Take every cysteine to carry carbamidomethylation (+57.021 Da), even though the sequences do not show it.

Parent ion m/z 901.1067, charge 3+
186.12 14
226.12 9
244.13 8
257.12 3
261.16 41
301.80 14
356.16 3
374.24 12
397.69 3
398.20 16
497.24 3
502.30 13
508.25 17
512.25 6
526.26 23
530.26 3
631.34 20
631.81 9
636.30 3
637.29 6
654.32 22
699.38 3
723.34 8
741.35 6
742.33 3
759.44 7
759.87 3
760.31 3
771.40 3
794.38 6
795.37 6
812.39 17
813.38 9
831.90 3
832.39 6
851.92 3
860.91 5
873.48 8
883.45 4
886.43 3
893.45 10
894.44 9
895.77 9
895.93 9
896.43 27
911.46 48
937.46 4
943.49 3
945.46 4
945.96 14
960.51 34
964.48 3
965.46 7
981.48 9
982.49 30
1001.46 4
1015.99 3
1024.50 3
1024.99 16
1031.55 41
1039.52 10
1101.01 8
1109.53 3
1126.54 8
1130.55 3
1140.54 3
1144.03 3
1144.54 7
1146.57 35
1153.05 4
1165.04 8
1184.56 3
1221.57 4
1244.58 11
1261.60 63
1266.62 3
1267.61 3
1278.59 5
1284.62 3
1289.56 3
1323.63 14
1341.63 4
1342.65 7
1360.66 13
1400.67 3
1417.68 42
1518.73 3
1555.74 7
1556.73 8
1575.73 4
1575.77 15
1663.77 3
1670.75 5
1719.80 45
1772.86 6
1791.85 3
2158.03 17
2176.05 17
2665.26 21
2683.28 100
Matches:
- [Gln->pyro-Glu]-QTGKQQSAVAGSGTGVDDASNKEQINK [99%]
Modifications: cyclisation to pyroglutamate on the N-terminus
Elemental formula: C109H181N35O45
Theoretical neutral mass: 2700.2951 Da
Matched intensity: 69%
Taxon: Sordaria macrospora
Identified fragments:
1261.60: y11
911.46: b9
1719.80: y17
1417.68: y13
261.16: y2
1031.55: y9
1146.57: y10
960.51: y8
982.49: b10
526.26: b5
654.32: b6
631.34: y5
2158.03: y22-H2O
812.39: b8
508.25: b5-H2O
2176.05: y22
398.20: b4
1575.77: y15
1323.63: b15-H2O
502.30: y4
1360.66: y12
374.24: y3
1244.58: y11-NH3
1039.52: b11
893.45: b9-H2O
895.93: y18^2
894.44: b9-NH3
723.34: b7-H2O
1126.54: b12
1556.73: b17+i
244.13: y2-NH3
873.48: y7
965.46: b10-NH3
1555.74: b17
1342.65: y12-H2O
759.44: y6
794.38: b8-H2O
741.35: b7
637.29: b6-NH3
795.37: b8-NH3
1772.86: y18-H2O
1670.75: b18
945.46: y19^2
1341.63: b15
1024.50: y21^2
1400.67: y13-NH3
1109.53: b12-NH3
831.90: y16^2
1144.03: y23-NH3^2
1284.62: b14
1267.61: b14-NH3
759.87: y14^2
1518.73: y14
257.12: internal-QQ
636.30: b6-H2O
1015.99: y21-NH3^2
1266.62: b14-H2O
964.48: b10-H2O
397.69: b8-H2O^2
943.49: y8-NH3

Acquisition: Sample from Sordaria macrospora. The sample: strain: R19027 (wild type); genotype: wild type; genome: PRJNA391581; material: mycelium; time: 7 days; medium: BMM liquid medium; method: trypsin digestion, pH 8. Digestion of the proteins employed trypsin.